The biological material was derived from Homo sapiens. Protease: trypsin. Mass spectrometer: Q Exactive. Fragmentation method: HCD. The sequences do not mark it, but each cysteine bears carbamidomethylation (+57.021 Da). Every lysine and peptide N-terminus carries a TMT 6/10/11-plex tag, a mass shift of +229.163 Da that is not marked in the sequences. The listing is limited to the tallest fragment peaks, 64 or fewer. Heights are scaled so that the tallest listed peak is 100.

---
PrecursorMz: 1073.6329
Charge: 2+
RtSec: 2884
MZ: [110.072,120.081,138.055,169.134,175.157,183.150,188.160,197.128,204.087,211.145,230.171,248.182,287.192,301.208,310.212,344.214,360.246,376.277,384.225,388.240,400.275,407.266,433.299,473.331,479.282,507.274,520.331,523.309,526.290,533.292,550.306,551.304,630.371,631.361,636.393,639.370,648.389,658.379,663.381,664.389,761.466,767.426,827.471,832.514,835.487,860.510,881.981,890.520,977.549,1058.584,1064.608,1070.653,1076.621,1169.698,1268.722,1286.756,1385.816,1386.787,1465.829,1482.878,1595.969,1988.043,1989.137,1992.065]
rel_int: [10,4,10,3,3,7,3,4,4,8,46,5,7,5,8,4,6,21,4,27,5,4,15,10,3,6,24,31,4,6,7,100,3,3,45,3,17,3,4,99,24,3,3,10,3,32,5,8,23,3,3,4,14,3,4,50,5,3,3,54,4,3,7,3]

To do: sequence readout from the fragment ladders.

Precursor m/z 1073.6329, charge 2+, neutral mass 2145.251 Da.

With water plus a proton (19.018) as the starting point, the y ladder from the C-terminus reads:
y1 376.277: +357.259 = K(+229.16)
y2 433.299: +57.022 = G
y3 520.331: +87.032 = S
y4 648.389: +128.058 = Q
y6 890.520: +242.131 = a gap, perhaps E + L/I
y7 977.549: +87.029 = S
y8 1076.621: +99.072 = V
y10 1286.756: +210.135 = a gap, perhaps L/I + P
y11 1385.816: +99.060 = V
y12 1482.878: +97.062 = P
y13 1595.969: +113.091 = L/I
Last y ion to whole peptide (MH+): 550.29 = a gap (residues unknown)

b ladder from the N-terminus, baseline proton = 1.007:
b1 287.192: +286.185 = G with the terminal +229.16
b2 388.240: +101.048 = T
b3 551.304: +163.064 = Y
b4 664.389: +113.085 = L/I
b6 860.510: +196.121 = a gap, perhaps P + V
b8 1070.653: +210.143 = a gap, perhaps L/I + P

Partial sequence: GTYLPV<gap 210.143>VS<gap 242.131>QSGK. Leu and Ile weigh the same, so both are written L.

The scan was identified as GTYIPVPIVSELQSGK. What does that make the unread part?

210.143: PI, 210.137 by calculation
242.131: EL, 242.127 by calculation
The whole peptide comes to 2145.245 Da, against 2145.251 measured.

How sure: very strong
Assigned peaks:
* 551.304 = b3
* 664.389 = b4
* 1482.878 = y12
* 1286.756 = y10
* 230.171 = whole tag
* 636.393 = a4
* 860.510 = b6
* 523.309 = a3
* 388.240 = b2
* 520.331 = y3
* 977.549 = y7
* 376.277 = y1
* 648.389 = y4
* 433.299 = y2
* 1076.621 = y8
* 832.514 = a6
* 310.212 = int(IPV)
* 211.145 = int(IP)
* 890.520 = y6
* 287.192 = b1
* 183.150 = int(IP-CO)
* 360.246 = a2
* 533.292 = b3-H2O
* 1385.816 = y11
* 1070.653 = b8
* 197.128 = int(PV)
* 1595.969 = y13
* 407.266 = int(IPVP)
* 526.290 = int(PIVSE)
* 631.361 = y4-NH3
* 639.370 = int(PIVSEL)
* 169.134 = int(PV-CO)